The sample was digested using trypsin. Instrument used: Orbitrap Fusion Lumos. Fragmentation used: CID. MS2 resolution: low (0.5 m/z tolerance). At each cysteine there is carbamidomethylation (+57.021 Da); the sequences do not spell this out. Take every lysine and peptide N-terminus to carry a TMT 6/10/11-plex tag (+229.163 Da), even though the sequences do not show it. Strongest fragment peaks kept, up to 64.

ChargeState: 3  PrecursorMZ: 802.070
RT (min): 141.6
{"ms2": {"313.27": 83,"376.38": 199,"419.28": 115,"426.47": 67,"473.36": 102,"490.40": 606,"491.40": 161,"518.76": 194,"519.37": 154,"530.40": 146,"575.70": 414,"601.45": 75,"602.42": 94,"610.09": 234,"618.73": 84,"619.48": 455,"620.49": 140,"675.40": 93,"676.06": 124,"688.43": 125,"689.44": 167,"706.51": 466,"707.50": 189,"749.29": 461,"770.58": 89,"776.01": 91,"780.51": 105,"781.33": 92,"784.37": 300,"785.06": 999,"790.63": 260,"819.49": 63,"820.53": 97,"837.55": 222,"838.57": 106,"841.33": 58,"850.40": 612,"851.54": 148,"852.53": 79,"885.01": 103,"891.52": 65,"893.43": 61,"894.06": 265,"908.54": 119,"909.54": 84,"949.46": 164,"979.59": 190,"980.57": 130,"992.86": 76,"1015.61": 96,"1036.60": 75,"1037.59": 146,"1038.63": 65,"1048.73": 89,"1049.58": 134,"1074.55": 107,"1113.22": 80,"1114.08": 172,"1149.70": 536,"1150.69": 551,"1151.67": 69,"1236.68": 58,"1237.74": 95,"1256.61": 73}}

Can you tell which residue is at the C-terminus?
Lysine, K.

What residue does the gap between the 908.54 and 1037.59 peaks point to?
Difference 129.05, in line with glutamate (E) (residue mass 129.04).

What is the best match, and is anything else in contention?
1. ASASSFAQGISMEAMSENK: 99%

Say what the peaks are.
376.38 y1, 490.40 y2, 619.48 y3, 706.51 y4, 837.55 y5, 419.28 y5^2+, 908.54 y6, 1037.59 y7, 780.51 b6, 426.47 b7^2+, 979.59 b8, 1036.60 b9, 518.76 b9^2+, 1149.70 b10, 575.70 b10^2+, 1236.68 b11, 749.29 b13^2+, 784.37 b14^2+, 850.40 b15^2+, 893.43 b16^2+, 473.36 y2-17, 601.45 y3-18, 602.42 y3-17, 688.43 y4-18, 689.44 y4-17, 819.49 y5-18, 820.53 y5-17, 891.52 y6-17, 610.09 b11-18^2+, 675.40 b12-18^2+, 491.40 y2 isotope, 620.49 y3 isotope, 707.50 y4 isotope, 838.57 y5 isotope, 909.54 y6 isotope, 980.57 b8 isotope, 1038.63 y7 isotope